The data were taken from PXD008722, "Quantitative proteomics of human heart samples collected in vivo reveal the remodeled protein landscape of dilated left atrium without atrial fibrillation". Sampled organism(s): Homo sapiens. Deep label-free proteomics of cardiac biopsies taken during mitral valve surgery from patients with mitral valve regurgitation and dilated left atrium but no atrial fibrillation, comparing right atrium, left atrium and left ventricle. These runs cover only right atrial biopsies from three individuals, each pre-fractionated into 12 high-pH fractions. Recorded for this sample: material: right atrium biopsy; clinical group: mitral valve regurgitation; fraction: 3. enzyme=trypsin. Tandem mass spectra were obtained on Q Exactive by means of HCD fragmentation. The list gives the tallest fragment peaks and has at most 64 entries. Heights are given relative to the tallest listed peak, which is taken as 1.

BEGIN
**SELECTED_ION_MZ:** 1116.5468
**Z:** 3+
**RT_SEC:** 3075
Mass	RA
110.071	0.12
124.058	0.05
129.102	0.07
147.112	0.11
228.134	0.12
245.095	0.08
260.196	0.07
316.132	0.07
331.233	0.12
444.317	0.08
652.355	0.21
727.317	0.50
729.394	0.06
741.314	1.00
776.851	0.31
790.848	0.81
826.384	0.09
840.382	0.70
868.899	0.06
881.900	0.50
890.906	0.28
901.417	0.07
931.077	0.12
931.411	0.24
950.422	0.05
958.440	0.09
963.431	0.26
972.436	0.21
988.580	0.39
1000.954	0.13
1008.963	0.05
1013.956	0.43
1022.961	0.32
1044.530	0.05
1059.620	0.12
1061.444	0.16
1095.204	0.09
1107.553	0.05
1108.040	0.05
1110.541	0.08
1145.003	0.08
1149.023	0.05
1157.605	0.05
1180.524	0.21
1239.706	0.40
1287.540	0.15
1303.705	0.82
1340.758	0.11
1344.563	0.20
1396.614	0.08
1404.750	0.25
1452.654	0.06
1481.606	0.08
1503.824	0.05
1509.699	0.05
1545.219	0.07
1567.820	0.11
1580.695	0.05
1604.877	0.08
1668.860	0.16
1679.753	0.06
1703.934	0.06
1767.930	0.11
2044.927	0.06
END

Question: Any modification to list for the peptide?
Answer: Yes, the following: carbamidomethylation on C5, carbamidomethylation on C8 and oxidation on M19.

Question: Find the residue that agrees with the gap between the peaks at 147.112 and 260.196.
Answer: The spacing of 113.084 matches leucine or isoleucine (L/I), whose residue mass is 113.084.

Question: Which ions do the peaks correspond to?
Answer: 147.112 is y1, 260.196 is y2, 331.233 is y3, 444.317 is y4, 988.580 is y9, 1059.620 is y10, 1303.705 is y12, 652.355 is y12^2, 1404.750 is y13, 1567.820 is y14, 1668.860 is y15, 1767.930 is y16, 228.134 is b2, 901.417 is b7, 1061.444 is b8, 1287.540 is b10, 1344.563 is b11, 741.314 is b12^2, 1580.695 is b13, 790.848 is b13^2, 1679.753 is b14, 840.382 is b14^2, 890.906 is b15^2, 972.436 is b16^2, 2044.927 is b17, 1022.961 is b17^2, 1145.003 is b19^2, 1180.524 is b20^2, 1452.654 is b25^2, 129.102 is y1-H2O, 1239.706 is y12-CH4SO, 1340.758 is y13-CH4SO, 1503.824 is y14-CH4SO, 1703.934 is y16-CH4SO, 881.900 is b15-H2O^2, 963.431 is b16-H2O^2, 1013.956 is b17-H2O^2, 1095.204 is precursor-CH4SO^3, 1110.541 is precursor-H2O^3, 245.095 is int PM[Oxidation], 316.132 is int PM[Oxidation]A, 110.071 is H immonium

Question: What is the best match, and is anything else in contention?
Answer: VQLDC[Carbamidomethyl]REC[Carbamidomethyl]PEGHVVTYTPM[Oxidation]APGNYLIAIK
Certainty: 0.99
Close rivals: none close

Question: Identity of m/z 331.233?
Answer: For m/z 331.233, the assignment is y3: the last 3 residues (AIK), charge 1+.